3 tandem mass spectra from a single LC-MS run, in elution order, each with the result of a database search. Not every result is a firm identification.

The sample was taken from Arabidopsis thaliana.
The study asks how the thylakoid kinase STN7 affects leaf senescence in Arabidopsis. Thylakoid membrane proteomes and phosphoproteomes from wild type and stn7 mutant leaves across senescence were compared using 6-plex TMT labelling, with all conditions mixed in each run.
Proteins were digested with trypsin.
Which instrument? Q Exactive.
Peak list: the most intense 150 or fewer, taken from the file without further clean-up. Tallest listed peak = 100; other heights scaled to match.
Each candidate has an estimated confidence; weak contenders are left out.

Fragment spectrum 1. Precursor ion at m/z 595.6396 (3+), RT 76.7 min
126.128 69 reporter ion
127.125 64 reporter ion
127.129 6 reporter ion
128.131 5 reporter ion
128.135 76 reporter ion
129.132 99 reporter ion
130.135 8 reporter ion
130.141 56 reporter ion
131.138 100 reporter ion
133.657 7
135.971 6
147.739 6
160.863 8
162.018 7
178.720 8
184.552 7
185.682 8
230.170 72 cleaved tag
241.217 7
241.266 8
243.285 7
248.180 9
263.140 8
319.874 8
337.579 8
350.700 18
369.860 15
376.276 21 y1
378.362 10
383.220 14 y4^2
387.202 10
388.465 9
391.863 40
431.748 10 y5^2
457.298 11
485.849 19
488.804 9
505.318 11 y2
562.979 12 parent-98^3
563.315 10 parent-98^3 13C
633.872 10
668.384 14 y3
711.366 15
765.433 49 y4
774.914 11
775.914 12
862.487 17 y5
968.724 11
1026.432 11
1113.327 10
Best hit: [TMT6plex]-GESRS[Phospho]PPPYEK[TMT6plex] (70%) / [TMT6plex]-GES[Phospho]RSPPPYEK[TMT6plex] (30%)
The peaks do not settle the modification site.

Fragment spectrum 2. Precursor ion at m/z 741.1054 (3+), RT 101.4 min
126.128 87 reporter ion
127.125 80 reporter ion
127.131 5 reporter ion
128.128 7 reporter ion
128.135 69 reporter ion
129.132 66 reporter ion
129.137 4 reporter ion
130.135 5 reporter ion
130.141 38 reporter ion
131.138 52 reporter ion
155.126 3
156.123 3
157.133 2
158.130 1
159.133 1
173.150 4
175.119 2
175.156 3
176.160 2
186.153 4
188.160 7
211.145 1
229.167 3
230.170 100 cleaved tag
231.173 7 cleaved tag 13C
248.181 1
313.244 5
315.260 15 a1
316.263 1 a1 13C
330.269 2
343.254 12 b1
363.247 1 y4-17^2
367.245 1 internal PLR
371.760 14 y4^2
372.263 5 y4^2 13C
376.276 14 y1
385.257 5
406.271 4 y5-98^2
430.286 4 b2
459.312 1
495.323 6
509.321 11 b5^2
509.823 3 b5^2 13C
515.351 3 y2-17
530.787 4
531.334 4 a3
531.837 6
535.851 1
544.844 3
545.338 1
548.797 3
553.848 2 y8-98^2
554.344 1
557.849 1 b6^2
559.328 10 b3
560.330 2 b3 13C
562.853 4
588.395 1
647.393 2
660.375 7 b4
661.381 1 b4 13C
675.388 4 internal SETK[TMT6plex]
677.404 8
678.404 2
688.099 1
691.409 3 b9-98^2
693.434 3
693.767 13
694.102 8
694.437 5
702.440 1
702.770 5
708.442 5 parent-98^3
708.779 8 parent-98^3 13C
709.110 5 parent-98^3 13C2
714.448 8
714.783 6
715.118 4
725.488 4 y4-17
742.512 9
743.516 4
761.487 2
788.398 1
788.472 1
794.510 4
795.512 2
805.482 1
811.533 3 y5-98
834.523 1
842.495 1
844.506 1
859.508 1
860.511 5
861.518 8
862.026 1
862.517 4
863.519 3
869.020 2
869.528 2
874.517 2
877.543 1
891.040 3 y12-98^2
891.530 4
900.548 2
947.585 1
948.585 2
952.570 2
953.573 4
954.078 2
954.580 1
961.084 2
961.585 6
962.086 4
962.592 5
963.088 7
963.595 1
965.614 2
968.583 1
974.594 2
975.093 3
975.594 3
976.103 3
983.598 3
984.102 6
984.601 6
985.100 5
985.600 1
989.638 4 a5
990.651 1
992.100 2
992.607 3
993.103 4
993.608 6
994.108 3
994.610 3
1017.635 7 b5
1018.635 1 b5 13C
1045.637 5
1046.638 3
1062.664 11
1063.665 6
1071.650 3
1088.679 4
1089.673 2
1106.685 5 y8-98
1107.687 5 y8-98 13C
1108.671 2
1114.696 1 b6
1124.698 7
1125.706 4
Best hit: [TMT6plex]-ISETK[TMT6plex]PPTS[Phospho]PLRK[TMT6plex] (98%)
Calculated mass: 2220.2852 Da
Precursor error: +4.1 ppm
Cleavages seen: 8 of 12
Order not shown by the fragments: P7-S9, P10-R12

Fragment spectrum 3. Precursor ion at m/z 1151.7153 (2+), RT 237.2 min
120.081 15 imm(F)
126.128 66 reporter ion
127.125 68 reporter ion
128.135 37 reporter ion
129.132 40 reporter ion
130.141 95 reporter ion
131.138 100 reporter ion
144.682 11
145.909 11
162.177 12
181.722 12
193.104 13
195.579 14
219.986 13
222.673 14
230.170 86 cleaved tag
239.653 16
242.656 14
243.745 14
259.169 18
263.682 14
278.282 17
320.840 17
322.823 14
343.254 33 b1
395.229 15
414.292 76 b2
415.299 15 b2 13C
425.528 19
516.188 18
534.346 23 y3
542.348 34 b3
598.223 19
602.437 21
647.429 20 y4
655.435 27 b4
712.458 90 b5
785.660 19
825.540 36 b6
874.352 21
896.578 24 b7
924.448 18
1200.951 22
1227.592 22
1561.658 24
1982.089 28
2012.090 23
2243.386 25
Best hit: [TMT6plex]-LAQLGIAFSLIGEIITGK[TMT6plex] (99%)
Calculated mass: 2301.4077 Da
Precursor error: +3.6 ppm
Cleavages seen: 9 of 17
Order not shown by the fragments: F8-I14, T16-K18